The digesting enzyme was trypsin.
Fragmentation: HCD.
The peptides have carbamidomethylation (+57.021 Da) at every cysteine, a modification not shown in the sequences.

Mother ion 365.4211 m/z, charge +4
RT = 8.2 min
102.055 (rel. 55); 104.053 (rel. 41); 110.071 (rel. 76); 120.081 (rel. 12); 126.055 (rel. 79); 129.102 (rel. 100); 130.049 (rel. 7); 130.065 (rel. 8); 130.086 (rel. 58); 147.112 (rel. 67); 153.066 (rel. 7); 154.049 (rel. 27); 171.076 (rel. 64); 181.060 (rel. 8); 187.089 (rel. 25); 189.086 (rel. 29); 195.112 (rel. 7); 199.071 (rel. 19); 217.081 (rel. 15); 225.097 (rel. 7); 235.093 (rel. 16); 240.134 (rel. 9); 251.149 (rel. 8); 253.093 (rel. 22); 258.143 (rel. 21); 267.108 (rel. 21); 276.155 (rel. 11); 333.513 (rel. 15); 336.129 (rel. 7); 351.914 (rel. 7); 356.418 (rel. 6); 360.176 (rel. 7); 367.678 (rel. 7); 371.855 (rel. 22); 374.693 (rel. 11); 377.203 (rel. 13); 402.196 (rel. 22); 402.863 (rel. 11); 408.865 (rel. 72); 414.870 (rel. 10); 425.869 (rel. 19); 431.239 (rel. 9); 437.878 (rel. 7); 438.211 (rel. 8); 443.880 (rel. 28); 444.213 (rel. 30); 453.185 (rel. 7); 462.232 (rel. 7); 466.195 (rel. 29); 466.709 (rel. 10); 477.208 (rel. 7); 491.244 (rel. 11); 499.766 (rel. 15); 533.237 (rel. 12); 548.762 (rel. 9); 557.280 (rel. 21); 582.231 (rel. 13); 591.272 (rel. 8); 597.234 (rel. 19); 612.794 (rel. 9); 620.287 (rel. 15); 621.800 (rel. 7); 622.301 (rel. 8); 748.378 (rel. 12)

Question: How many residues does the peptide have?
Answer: It has 12 residues.

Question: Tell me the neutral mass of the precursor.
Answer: Neutral mass = 4 × (m/z − 1.00728) = 1457.655 Da.

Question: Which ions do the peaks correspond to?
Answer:
mz,ion
102.055,a1
110.071,Imm-H
129.102,y1-H2O
130.086,y1-NH3
147.112,y1
189.086,a2
199.071,b2-H2O
217.081,b2
225.097,internal-DH-CO
251.149,internal-HL
253.093,internal-DH
258.143,y2-H2O
276.155,y2
333.513,y8+++
360.176,y3-NH3
371.855,y9+++
374.693,y6++
377.203,y3
414.870,y10+++
431.239,y7++
443.880,y11+++
444.213,y11+++ isotope
491.244,y4
499.766,y8++
548.762,y9-NH3++
557.280,y9++
612.794,y10-H2O++
620.287,y5
621.800,y10++
622.301,y10++ isotope
748.378,y6

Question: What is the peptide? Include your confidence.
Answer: ESEDHLKENTEK
ID confidence: confident

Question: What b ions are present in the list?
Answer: b2.

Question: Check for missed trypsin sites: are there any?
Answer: 1 missed, following K7.

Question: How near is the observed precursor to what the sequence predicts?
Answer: Theoretical m/z = 365.4231, thus error = -5.6 ppm.

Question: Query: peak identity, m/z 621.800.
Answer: m/z 621.800, ion y10++, the last 10 residues (EDHLKENTEK), charge 2+.